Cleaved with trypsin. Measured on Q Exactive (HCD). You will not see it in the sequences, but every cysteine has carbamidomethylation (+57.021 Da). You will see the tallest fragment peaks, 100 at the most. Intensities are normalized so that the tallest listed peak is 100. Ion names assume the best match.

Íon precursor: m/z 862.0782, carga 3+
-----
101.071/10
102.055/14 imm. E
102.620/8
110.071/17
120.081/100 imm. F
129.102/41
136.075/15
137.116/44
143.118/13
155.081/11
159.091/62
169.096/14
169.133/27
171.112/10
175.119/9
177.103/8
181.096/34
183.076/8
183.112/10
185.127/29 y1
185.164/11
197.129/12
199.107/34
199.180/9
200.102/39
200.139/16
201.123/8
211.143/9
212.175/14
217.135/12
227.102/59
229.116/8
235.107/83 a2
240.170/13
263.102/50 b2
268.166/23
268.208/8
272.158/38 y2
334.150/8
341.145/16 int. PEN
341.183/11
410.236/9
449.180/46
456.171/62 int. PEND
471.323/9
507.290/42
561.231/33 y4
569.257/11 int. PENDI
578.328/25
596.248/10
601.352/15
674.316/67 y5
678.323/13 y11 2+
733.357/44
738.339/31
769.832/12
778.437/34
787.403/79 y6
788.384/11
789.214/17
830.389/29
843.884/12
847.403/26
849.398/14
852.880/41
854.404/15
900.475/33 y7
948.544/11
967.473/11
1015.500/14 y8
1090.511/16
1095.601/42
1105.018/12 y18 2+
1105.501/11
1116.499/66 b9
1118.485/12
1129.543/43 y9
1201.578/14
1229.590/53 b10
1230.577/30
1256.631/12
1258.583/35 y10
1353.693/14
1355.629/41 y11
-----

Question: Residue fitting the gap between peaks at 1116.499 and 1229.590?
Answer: For a gap of 113.091, the match is leucine or isoleucine (L/I), with residue mass 113.084.

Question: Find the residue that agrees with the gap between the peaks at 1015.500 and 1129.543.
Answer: The distance between the peaks is 114.043, which fits the residue mass of asparagine (N), 114.043.

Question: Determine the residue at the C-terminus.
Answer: The residue is arginine (R).

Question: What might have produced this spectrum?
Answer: DFLSCR[Label:13C(6)15N(4)]PTEIPENDILLCESR[Label:13C(6)15N(4)] [99%]

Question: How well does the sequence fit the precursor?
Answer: m/z calculated: 862.0810. Resulting error: -3.3 ppm.

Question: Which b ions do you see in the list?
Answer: b2, b9 and b10.